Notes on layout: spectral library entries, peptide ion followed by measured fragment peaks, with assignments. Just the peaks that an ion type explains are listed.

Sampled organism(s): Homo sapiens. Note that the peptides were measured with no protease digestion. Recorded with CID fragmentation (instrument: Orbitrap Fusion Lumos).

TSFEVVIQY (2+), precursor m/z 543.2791
182.08 <6> [y1]
242.15 <3> [internal IQ]
292.13 <2> [y2-H2O]
310.14 <3> [y2]
423.22 <83> [y3]
465.20 <3> [b4]
522.29 <38> [y4]
564.27 <34> [b5]
621.36 <2> [y5]
645.32 <3> [b6-H2O]
663.33 <100> [b6]
776.42 <14> [b7]
904.48 <18> [b8]
Assignment confidence: 99%

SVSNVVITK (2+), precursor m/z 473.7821
159.11 <23> [a2]
187.11 <12> [b2]
230.15 <1> [y2-H2O]
248.16 <7> [y2]
274.14 <1> [b3]
361.24 <7> [y3]
370.17 <1> [b4-H2O]
371.73 <1> [y7-H2O++]
380.73 <2> [y7++]
460.31 <5> [y4]
487.25 <4> [b5]
559.38 <3> [y5]
568.31 <2> [b6-H2O]
569.29 <1> [b6-NH3]
586.32 <3> [b6]
673.42 <4> [y6]
681.39 <2> [b7-H2O]
682.38 <2> [b7-NH3]
699.40 <2> [b7]
742.45 <2> [y7-H2O]
743.43 <2> [y7-NH3]
760.46 <100> [y7]
782.44 <1> [b8-H2O]
783.43 <1> [b8-NH3]
800.45 <1> [b8]
Assignment confidence: 99%